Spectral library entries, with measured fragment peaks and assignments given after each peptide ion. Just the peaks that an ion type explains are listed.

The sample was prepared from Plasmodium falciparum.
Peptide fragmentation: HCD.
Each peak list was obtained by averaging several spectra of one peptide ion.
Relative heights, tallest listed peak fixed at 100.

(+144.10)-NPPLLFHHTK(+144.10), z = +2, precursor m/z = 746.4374
110.072 9 Imm-H
145.108 40 intact tag
211.145 6 int. PL
231.158 20 a1
259.153 77 b1
291.216 38 y1
308.198 11 int. PPL
392.264 47 y2
421.282 17 int. PPLL
511.311 17 y3-H2O
529.323 56 y3
559.837 6 y8-H2O²⁺
566.344 6 b4
568.351 12 int. PPLLF
568.840 33 y8²⁺
608.360 18 y9-H2O²⁺
617.367 100 y9²⁺
648.375 8 y4-H2O
666.383 42 y4
679.429 8 b5
705.410 20 int. PPLLFH
813.452 31 y5
826.497 9 b6
926.536 16 y6
963.561 5 b7
1039.626 9 y7
1136.673 34 y8
1215.717 13 y9-H2O
1233.726 74 y9
Est. probability: 0.99

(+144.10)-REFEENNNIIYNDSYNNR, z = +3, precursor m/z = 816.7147
136.076 61 Imm-Y
145.109 21 intact tag
175.120 15 y1
343.137 10 int. NNN
475.230 19 b6²⁺
523.741 9 b7-NH3²⁺
532.253 45 b7²⁺
566.270 9 y4
580.762 29 b8-NH3²⁺
589.274 100 b8²⁺
645.817 13 b9²⁺
653.304 41 y5
768.325 12 y6
882.375 24 y7
949.458 10 b6
1045.438 44 y8
1063.498 11 b7
1158.523 29 y9
1177.543 20 b8
Est. probability: 0.99

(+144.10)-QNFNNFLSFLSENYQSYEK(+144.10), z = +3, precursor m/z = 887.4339
136.076 66 Imm-Y
145.108 17 intact tag
183.113 8 int. LS-H2O
199.072 6 int. SE-H2O
201.124 12 int. LS
207.113 13 int. SF-CO
217.082 10 int. SE
226.083 6 int. EN-H2O
233.165 10 int. FL-CO
235.108 14 int. SF
244.093 10 int. EN
251.103 5 int. SY
261.160 7 int. FL
273.168 11 b1
291.215 89 y1
330.182 15 int. FLS-H2O
331.125 6 int. SEN
348.192 6 int. FLS
387.212 16 b2
402.248 22 y2-H2O
420.259 35 y2
494.189 5 int. SENY
506.284 10 a3
534.280 23 b3
583.322 38 y3
648.324 33 b4
652.346 8 y4-H2O
670.355 66 y4
745.341 10 b5-NH3
762.367 100 b5
780.402 10 y5-H2O
781.388 21 y5-NH3
798.413 23 y5
881.441 14 a6
892.409 8 b6-NH3
909.435 60 b6
961.476 16 y6
1022.522 19 b7
1075.519 16 y7
1091.541 33 b8-H2O
1109.551 11 b8
1204.563 6 y8
1238.607 7 b9-H2O
1274.568 7 y9-NH3
1291.592 13 y9
Est. probability: 0.99